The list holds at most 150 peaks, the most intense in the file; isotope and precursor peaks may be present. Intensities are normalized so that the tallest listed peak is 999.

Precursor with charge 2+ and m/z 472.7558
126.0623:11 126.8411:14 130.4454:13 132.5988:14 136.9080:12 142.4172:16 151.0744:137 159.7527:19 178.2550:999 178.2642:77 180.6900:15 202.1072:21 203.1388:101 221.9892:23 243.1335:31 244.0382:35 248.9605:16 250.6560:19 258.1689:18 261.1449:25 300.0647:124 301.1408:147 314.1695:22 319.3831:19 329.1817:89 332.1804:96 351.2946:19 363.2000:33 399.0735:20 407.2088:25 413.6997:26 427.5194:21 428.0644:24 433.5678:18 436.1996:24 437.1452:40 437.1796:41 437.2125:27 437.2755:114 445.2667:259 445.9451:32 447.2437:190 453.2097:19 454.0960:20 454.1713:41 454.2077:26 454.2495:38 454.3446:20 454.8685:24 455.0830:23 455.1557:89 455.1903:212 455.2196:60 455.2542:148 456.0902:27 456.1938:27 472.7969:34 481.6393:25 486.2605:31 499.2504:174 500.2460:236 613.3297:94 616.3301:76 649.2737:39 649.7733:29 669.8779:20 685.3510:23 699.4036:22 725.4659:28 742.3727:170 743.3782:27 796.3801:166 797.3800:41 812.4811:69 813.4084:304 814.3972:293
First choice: SQIGNLEAL
Confidence in the match: firm
Modified residues: none
Matched intensity: 29%
Source protein: DISP complex protein LRCH3 (LRCH3, Q96II8)
Position in protein: 190-198
Residues whose order the peaks leave open: S1-I3, G4-N5
Identified fragments: 203.14 y2, 332.18 y3, 445.27 y4, 616.33 y6, 329.18 b3, 500.25 b5, 613.33 b6, 742.37 b7, 813.41 b8, 314.17 y3-H2O, 796.38 b8-NH3, 743.38 b7 isotope, 797.38 b8-NH3 isotope
Likely also present: EANAISVEL, charge 2, m/z 473.25; its peaks: 261.14 y2, 447.24 y4, 499.25 b5, 685.35 b7, 814.40 b8

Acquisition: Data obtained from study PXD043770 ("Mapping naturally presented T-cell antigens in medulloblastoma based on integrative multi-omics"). The specimen is from Homo sapiens. Experimental condition: material: brain tumor tissue; clinical group: medulloblastoma; extract: HLA class I immunoprecipitation (W6/32). The workflow contained no protease digestion step. Tandem mass spectra were obtained on Orbitrap Fusion Lumos by means of CID fragmentation.